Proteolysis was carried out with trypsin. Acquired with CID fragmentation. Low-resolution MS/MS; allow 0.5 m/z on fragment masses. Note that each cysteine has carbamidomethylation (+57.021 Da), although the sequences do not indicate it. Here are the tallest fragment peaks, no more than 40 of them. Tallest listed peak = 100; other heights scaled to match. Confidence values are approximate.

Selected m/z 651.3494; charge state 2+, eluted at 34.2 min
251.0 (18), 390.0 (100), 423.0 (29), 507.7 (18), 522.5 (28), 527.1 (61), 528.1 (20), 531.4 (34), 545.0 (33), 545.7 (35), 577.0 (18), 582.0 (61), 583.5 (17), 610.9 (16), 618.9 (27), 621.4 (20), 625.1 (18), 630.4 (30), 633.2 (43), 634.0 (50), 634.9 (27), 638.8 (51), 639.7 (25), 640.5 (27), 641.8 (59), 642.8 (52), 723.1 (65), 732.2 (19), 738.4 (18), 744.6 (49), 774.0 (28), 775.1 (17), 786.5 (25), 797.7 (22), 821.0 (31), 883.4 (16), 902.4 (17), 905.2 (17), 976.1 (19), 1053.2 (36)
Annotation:
m/z 531.4: y4
m/z 545.7: y9++
m/z 905.2: y7
What it could be:
1. VLLAMQDQQQK, probability 0.98
Calculated mass: 1300.6809 Da; Precursor error: +2.6 ppm; Bonds covered: 3 of 10